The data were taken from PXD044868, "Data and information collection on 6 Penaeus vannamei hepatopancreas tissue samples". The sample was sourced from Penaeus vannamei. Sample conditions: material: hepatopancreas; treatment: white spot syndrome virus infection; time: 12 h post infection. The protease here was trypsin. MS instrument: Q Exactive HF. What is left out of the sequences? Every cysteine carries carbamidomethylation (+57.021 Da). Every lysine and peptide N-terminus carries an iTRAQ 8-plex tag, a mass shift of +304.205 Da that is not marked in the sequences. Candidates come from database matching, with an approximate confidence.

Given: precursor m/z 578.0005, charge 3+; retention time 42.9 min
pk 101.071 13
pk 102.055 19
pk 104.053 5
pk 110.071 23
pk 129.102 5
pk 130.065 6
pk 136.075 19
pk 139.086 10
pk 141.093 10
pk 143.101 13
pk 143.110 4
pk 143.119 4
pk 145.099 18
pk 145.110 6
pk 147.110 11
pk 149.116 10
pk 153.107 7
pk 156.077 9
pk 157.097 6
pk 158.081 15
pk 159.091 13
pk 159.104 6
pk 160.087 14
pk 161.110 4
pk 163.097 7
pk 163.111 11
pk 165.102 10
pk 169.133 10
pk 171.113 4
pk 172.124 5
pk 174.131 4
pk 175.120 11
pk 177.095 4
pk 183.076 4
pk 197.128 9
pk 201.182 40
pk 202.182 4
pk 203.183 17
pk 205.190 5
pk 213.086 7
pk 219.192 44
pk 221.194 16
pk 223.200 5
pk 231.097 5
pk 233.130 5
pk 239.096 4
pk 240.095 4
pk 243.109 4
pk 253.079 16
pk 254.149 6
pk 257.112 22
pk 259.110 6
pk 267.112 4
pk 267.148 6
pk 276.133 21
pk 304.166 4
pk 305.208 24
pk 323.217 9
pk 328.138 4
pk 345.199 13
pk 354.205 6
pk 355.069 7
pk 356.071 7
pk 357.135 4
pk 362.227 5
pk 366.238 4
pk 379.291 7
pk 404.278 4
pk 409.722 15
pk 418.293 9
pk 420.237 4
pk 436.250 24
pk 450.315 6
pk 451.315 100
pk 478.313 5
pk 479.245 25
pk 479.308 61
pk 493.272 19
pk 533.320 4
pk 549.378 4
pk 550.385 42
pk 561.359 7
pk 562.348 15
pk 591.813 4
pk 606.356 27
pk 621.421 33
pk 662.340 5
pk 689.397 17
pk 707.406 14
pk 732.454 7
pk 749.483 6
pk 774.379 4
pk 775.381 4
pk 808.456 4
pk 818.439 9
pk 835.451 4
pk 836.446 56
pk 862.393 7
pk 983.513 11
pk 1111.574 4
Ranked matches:
- MGLTEFQAVK | 0.99
Modified residues: only the fixed ones; Mass error: -3.1 ppm; Cleavages seen: 9 of 9; Neutral mass: 1730.980 Da
Identified fragments:
* 451.315 = y1
* 836.446 = b5
* 550.385 = y2
* 621.421 = y3
* 606.356 = b3
* 436.250 = b1
* 102.055 = immonium E
* 493.272 = b2
* 689.397 = b4-H2O
* 707.406 = b4
* 101.071 = immonium Q
* 983.513 = b6
* 818.439 = b5-H2O
* 732.454 = y4-NH3
* 749.483 = y4
* 104.053 = immonium M
* 808.456 = a5
* 1111.574 = b7